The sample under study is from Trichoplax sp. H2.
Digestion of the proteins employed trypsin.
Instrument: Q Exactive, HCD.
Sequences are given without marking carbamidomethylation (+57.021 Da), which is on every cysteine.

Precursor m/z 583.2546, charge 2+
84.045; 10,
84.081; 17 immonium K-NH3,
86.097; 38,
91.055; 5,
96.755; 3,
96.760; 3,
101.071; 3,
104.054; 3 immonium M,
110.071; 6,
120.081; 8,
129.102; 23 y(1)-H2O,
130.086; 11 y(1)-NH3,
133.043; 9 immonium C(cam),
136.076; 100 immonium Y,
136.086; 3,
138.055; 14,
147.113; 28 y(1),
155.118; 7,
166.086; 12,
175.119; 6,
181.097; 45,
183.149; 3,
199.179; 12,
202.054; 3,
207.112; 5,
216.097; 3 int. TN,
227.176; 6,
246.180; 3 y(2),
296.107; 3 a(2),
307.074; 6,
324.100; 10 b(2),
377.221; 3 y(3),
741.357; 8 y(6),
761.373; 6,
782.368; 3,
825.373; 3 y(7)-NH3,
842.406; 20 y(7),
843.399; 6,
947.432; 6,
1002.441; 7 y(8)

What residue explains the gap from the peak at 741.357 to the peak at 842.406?
For a gap of 101.049, the match is threonine (T), with residue mass 101.048.

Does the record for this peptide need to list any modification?
Modifications to report: none.

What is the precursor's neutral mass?
M = (m/z − 1.00728) × 2 = 1164.495 Da.

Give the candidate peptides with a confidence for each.
YCTNSYMVK
Conf.: 0.99